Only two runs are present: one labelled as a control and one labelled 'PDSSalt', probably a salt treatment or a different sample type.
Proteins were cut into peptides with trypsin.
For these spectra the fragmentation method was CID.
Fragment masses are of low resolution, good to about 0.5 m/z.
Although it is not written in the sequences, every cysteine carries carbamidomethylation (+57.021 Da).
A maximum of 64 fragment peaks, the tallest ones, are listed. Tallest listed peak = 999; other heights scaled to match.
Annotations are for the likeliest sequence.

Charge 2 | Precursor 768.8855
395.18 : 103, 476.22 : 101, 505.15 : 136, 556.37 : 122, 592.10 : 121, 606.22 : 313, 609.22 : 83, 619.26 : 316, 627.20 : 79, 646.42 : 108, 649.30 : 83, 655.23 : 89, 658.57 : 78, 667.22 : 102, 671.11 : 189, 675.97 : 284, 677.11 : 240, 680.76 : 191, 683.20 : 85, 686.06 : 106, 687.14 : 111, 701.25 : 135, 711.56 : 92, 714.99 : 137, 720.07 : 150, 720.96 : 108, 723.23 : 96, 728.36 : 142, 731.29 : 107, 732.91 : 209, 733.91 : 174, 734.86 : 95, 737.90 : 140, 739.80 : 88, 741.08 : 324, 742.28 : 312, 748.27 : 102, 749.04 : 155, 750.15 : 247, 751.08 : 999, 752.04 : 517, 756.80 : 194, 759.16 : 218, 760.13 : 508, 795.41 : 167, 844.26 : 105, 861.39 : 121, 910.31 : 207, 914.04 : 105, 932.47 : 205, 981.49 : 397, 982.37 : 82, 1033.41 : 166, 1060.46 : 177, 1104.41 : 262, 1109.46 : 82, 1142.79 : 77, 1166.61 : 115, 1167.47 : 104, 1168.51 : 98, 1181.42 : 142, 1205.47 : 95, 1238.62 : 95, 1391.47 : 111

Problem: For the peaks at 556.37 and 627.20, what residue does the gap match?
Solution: Measured gap 70.83 versus residue mass 71.04: a match to alanine (A).

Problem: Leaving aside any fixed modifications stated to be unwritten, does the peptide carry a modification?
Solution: None to report.

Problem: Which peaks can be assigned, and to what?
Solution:
395.18 y3+
556.37 b5+
609.22 y5+ or b6-H2O+
627.20 b6+
760.13 parent-H2O++
795.41 y7+
910.31 y8+
981.49 y9+
982.37 y9+ isotope
1142.79 b11+
1181.42 y11+

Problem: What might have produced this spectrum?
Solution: INQSLADGETIYGR
How sure: 0.99

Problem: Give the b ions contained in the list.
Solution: b5, b6 and b11.

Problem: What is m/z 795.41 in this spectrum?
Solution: Ion: y7+. m/z: 795.41. Corresponds to the last 7 residues (GETIYGR), charge 1+.

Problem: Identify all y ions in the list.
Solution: y3, y7, y8, y9 and y11.